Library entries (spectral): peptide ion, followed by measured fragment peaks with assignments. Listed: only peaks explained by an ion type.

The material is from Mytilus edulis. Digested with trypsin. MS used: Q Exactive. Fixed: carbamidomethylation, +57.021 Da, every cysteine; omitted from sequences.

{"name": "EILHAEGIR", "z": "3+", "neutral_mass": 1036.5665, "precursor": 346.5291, "mz": [86.096, 545.302, 341.684, 110.071, 251.149, 84.045, 175.118, 474.265, 223.154, 209.103, 398.225, 332.679, 102.055, 215.138, 456.255, 158.092, 682.359, 143.117, 527.292, 181.109, 322.186, 328.197, 171.112, 258.107, 288.201], "int": [1000, 950, 891, 758, 414, 408, 296, 240, 174, 164, 146, 138, 135, 100, 89, 87, 87, 82, 78, 76, 72, 44, 37, 36, 36], "ion": ["imm. L/I", "y5", "y6^2+", "imm. H", "internal LH", "imm. E-H2O", "y1", "y4", "internal LH-CO", "internal HA", "y7^2+", "y6-H2O^2+", "a1", "a2", "y4-H2O", "y1-NH3", "y6", "internal GI-CO", "y5-H2O", "internal HA-CO", "internal LHA", "y3-NH3", "internal GI", "internal AEG", "y2"]}
Assignment confidence: 0.99

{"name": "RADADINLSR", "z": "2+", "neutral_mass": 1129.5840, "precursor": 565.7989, "mz": [86.096, 557.285, 529.234, 175.118, 602.361, 756.362, 343.170, 788.424, 556.792, 974.490, 112.087, 512.209, 158.092, 245.124, 157.108, 642.315, 956.477, 87.055, 928.481, 739.334], "int": [1000, 937, 775, 728, 690, 501, 438, 425, 286, 269, 233, 214, 191, 185, 174, 173, 160, 143, 128, 123], "ion": ["imm. L/I", "p-NH3^2+", "b5", "y1", "y5", "b7", "b3", "y7", "p-H2O^2+", "y9", "imm. R-NH3", "b5-NH3", "y1-NH3", "y2-NH3", "y1-H2O", "b6", "b9", "imm. N", "a9", "b7-NH3"]}
Assignment confidence: 0.99

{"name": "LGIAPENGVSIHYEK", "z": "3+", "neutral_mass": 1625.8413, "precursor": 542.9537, "mz": [136.075, 776.389, 129.102, 636.810, 576.275, 1046.517, 227.102, 439.219, 199.107, 171.112, 284.195, 932.479, 147.112, 143.117, 1175.562, 301.128, 242.149, 338.181, 130.086, 628.302, 1029.491, 1157.547, 258.143], "int": [1000, 861, 800, 763, 703, 661, 659, 532, 508, 434, 431, 431, 377, 353, 310, 281, 269, 167, 158, 151, 133, 129, 120], "ion": ["imm. Y", "y6", "y1-H2O", "y11^2+", "y4", "y9", "internal PE", "y3", "internal PE-CO", "b2", "b3", "y8", "y1", "a2", "y10", "internal HY", "internal GIA", "internal SIH", "y1-NH3", "y11-NH3^2+", "y9-NH3", "y10-H2O", "y2-H2O"]}
Assignment confidence: 0.99

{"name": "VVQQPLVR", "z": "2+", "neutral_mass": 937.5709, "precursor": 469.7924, "mz": [72.081, 86.097, 171.149, 484.323, 740.439, 84.045, 101.071, 175.119, 70.065, 612.383, 199.143, 242.665, 723.417, 228.133, 257.125, 467.296, 226.118, 211.143, 274.186, 595.357], "int": [1000, 781, 557, 555, 515, 383, 308, 287, 257, 218, 149, 109, 105, 88, 83, 74, 71, 69, 66, 59], "ion": ["imm. V", "imm. L/I", "a2", "y4", "y6", "imm. Q-NH3", "imm. Q", "y1", "imm. P", "y5", "b2", "y4^2+", "y6-NH3", "internal VQ", "internal QQ", "y4-NH3", "internal QP", "internal PL", "y2", "y5-NH3"]}
Assignment confidence: 0.99

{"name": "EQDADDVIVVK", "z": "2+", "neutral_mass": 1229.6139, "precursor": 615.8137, "mz": [129.102, 86.096, 147.112, 240.097, 355.123, 130.086, 102.055, 246.180, 672.425, 302.100, 787.458, 345.247, 858.490, 101.071, 973.512], "int": [1000, 836, 467, 300, 215, 202, 159, 139, 132, 89, 69, 59, 57, 52, 50], "ion": ["y1-H2O", "imm. L/I", "y1", "b2-H2O", "b3-H2O", "y1-NH3", "a1", "y2", "y6", "internal DAD", "y7", "y3", "y8", "imm. Q", "y9"]}
Assignment confidence: 0.99